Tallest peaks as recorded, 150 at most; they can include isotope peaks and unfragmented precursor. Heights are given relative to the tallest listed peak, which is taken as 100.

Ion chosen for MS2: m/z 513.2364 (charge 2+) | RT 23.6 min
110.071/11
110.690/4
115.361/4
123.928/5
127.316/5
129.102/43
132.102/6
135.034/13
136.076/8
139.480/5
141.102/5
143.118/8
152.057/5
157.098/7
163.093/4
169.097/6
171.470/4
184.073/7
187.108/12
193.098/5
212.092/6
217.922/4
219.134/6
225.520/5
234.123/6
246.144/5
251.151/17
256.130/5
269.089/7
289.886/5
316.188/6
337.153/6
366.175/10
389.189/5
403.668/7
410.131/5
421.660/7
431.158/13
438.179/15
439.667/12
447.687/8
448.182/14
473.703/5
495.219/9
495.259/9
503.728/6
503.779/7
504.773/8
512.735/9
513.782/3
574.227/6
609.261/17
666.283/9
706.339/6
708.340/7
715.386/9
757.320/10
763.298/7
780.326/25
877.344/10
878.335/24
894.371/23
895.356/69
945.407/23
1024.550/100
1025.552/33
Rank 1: IHDENGNNL
Match confidence: high, 99%
Close rivals: nothing close
Modified residues: none
Monoisotopic mass: 1024.4574 Da
Mass error: +0.8 ppm
Intensity explained: 31%
Cleavages seen: 7 of 8
Protein's organism: Homo sapiens
Measured neutral mass: 1024.458 Da
Explained peaks: 132.102 = y1, 246.144 = y2, 251.151 = b2, 366.175 = b3, 495.219 = b4, 609.261 = b5, 666.283 = b6, 780.326 = b7, 894.371 = b8, 447.687 = b8++, 895.356 = y8-NH3, 448.182 = y8-NH3++, 763.298 = b7-NH3, 877.344 = b8-NH3, 110.071 = immonium H

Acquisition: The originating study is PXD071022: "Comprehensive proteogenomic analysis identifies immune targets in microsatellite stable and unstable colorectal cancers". The sample was sourced from Homo sapiens. The sample: material: primary tumor tissue (colon); clinical group: colorectal adenocarcinoma; extract: HLA class I peptides (W6/32 immunoprecipitation). The peptides were analyzed without enzymatic digestion. Spectra were acquired on Orbitrap Ascend.